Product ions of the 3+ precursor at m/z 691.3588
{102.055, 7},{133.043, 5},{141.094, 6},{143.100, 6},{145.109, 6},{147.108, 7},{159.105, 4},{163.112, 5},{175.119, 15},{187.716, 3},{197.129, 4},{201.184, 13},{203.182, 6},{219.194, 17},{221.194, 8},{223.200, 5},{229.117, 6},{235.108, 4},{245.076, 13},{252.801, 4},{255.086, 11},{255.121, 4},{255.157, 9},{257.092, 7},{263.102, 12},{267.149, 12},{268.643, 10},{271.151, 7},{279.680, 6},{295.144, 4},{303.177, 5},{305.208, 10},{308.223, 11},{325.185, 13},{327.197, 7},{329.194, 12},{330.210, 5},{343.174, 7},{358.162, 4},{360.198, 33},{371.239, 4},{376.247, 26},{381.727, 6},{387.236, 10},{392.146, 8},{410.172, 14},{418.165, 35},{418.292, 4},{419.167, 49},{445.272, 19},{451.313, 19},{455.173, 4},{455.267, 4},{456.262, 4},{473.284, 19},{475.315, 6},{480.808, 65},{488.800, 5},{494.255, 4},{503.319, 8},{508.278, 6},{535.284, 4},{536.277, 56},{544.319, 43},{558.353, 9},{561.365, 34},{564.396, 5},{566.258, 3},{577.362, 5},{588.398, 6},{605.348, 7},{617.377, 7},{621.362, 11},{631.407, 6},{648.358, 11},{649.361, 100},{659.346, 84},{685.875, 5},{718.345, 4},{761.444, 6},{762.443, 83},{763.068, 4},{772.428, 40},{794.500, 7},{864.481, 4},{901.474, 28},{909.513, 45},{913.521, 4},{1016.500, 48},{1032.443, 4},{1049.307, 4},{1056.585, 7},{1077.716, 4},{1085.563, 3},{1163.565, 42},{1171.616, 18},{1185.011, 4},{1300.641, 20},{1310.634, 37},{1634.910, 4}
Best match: [+304.2054]-AC[+57.0215]IIFFDEIDAIGGAR, probability 0.99
Calculated monoisotopic mass: 2071.0715 Da; Bond coverage: 14 of 15; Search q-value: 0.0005; Organism: Phaeodactylum tricornutum; Precursor neutral mass: 2071.055 Da
Marked peaks:
* 102.055 = E immonium
* 133.043 = C(cam) immonium
* 175.119 = y1
* 229.117 = int. ID
* 235.108 = int. FD-CO
* 245.076 = int. DE
* 263.102 = int. FD
* 267.149 = int. FF-CO
* 295.144 = int. FF
* 303.177 = y3
* 343.174 = y4-NH3
* 358.162 = int. DEI
* 360.198 = y4
* 376.247 = b1
* 392.146 = int. FDE
* 410.172 = int. FFD
* 456.262 = y5-NH3
* 473.284 = y5
* 508.278 = a2
* 536.277 = b2
* 544.319 = y6
* 621.362 = a3
* 649.361 = b3
* 659.346 = y7
* 762.443 = b4
* 772.428 = y8
* 901.474 = y9
* 909.513 = b5
* 1016.500 = y10
* 1056.585 = b6
* 1163.565 = y11
* 1171.616 = b7
* 1300.641 = b8
* 1310.634 = y12

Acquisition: In terms of species, the sample is from Phaeodactylum tricornutum. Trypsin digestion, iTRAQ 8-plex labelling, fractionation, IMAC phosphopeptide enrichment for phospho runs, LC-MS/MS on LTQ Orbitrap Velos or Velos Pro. Recorded for this sample: material: cells. Cleaved with trypsin. Data acquired on LTQ Orbitrap Velos.